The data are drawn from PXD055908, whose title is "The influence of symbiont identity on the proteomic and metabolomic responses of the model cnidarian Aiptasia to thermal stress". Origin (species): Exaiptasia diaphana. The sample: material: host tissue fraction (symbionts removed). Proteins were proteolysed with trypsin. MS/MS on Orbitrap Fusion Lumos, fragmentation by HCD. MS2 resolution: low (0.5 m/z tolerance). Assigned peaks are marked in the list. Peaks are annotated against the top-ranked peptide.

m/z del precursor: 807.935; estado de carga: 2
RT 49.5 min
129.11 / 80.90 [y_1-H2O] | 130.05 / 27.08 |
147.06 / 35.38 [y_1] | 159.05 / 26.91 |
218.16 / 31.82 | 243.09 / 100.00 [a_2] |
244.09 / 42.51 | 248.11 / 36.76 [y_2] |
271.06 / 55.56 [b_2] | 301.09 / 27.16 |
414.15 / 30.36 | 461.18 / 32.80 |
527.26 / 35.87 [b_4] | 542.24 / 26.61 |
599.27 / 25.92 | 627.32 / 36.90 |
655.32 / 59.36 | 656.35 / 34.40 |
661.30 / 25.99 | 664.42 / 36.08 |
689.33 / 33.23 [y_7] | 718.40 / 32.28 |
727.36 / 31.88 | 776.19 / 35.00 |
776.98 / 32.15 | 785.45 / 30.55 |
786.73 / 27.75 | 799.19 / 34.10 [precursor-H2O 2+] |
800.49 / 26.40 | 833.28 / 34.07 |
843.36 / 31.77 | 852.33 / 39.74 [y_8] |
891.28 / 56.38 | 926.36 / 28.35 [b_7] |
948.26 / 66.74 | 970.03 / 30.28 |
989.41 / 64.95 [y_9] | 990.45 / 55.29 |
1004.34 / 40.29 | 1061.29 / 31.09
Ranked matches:
- (+57.02)-NVQQVHYSIGALTK (confidence 0.70)
- something else (confidence 0.30)
Precursor neutral mass: 1613.855 Da